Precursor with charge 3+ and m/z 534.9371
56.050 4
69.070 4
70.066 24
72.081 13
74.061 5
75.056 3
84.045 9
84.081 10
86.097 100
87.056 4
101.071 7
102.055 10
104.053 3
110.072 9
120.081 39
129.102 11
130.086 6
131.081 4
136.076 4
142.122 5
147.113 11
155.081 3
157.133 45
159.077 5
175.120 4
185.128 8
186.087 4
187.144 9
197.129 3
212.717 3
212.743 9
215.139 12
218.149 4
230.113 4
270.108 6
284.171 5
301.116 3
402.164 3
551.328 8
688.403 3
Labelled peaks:
147.113,y(1)
74.061,y(1)^2
284.171,y(2)
551.328,y(5)
215.139,b(2)
129.102,y(1)-H2O
130.086,y(1)-NH3
197.129,b(2)-H2O
187.144,a(2)
131.081,int(TG-CO)
155.081,int(PG)
159.077,int(TG)
186.087,int(GQ)
301.116,int(GQD)
402.164,int(TGQD)
70.066,immonium P
84.045,immonium E-H2O
84.081,immonium K-NH3
86.097,immonium L/I
87.056,immonium N
101.071,immonium Q
102.055,immonium E
110.072,immonium H
120.081,immonium F
Potential peptides:
1. ITGQDFFENPGLHK, highly likely
Theoretical neutral mass: 1601.7838 Da | Precursor mass error: +3.5 ppm | Bonds covered: 4 of 13 | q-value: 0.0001 | Observed mass: 1601.789 Da

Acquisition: The specimen is from Fructobacillus tropaeoli. Cell-free extract separated by SEC (Superdex 200) with ICP-MS detection of Se; main peak collected, reduced (DTT), alkylated (iodoacetamide), trypsin digested on filter; nanoLC C18 90 min gradient, Q Exactive HF MS/MS. Digestion enzyme: trypsin. Recorded with HCD fragmentation (instrument: Q Exactive HF).